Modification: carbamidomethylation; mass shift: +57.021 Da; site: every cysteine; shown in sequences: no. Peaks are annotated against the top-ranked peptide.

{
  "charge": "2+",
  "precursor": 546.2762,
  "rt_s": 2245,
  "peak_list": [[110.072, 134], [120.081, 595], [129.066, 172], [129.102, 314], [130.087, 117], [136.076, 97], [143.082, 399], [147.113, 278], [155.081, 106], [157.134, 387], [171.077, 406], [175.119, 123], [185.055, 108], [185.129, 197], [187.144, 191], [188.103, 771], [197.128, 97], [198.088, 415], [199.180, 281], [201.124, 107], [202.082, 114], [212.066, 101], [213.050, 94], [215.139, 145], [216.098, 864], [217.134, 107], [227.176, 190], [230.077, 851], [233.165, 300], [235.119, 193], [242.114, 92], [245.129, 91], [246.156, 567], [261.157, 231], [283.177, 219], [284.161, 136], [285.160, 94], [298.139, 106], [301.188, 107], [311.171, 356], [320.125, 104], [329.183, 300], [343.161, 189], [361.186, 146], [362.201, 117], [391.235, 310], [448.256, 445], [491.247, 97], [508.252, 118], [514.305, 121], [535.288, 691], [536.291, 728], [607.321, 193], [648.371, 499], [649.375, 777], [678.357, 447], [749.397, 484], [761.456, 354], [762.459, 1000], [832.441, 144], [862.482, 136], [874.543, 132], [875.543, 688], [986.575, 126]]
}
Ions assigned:
m/z 175.119: y1
m/z 246.156: y2
m/z 361.186: y3
m/z 508.252: y4
m/z 607.321: y5
m/z 678.357: y6
m/z 749.397: y7
m/z 862.482: y8
m/z 230.077: b2
m/z 343.161: b3
m/z 212.066: b2-H2O
m/z 213.050: b2-NH3
m/z 202.082: a2
m/z 120.081: imm. F
Shortlist:
  DNLAAVFDAR | 0.99
Modified residues: none
Precursor mass error: -2.6 ppm
Intensity explained: 22%
Bond coverage: 8 of 9
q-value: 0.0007
Protein: Elongation factor 1-gamma 2 (TEF4, P36008)
Location: 134-143
Precursor neutral mass: 1090.538 Da
Residues whose order the peaks leave open: D1-N2

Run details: The analysed material came from Saccharomyces cerevisiae. Experimental condition: material: affinity-purified protein complexes from cell lysate; medium: YPD rich medium; time: grown to OD600 1.0; extract: anti-FLAG or IgG bead affinity purification, on-bead trypsin digest. Digest: trypsin. Recorded with HCD fragmentation (instrument: Q Exactive HF).